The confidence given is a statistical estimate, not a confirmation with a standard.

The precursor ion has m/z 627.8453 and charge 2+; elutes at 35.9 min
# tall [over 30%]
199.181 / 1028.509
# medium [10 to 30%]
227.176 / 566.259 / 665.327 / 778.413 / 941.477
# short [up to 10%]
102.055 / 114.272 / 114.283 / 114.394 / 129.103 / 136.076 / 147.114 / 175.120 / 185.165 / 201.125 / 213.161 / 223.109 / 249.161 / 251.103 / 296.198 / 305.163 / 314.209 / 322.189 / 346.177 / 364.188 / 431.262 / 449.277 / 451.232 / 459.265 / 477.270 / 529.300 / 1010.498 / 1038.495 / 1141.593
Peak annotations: y(1) +R (175.120), y(2) +F (322.189), y(3) +E (451.232), y(4) +D (566.259), y(5) +V (665.327), y(6) +L (778.413), y(7) +Y (941.477), y(8) +S (1028.509), y(9) +I (1141.593), b(2) +II (227.176), b(3) +S (314.209), b(4) +Y (477.270), y(2)-NH3 (305.163), y(8)-H2O (1010.498), b(3)-H2O (296.198), b(4)-H2O (459.265), a(2) (199.181), a(4) (449.277), internal-LV-CO (185.165), internal-IS (201.125), internal-LV (213.161), internal-SY-CO (223.109), internal-SY (251.103), internal-ISY-H2O (346.177), internal-ISY (364.188), immonium E (102.055), immonium Y (136.076)
Possible peptides: {"IISYLVDEFR": "99%"}
PTMs: none | Chemical formula: C59H91N13O17 | Intensity explained: 94% | Bond coverage: 9 of 9 | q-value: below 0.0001 | Source protein: Chaperone protein DnaK (dnaK, Q72DW8) | Protein's organism: Nitratidesulfovibrio vulgaris | Order not shown by the fragments: none

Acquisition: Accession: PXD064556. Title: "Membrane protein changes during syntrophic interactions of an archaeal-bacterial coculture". Species listed for the study: Nitratidesulfovibrio vulgaris str. Hildenborough and Methanococcus maripaludis S2. Digest: trypsin. Fragment spectra were generated by HCD and measured on Orbitrap Exploris 480.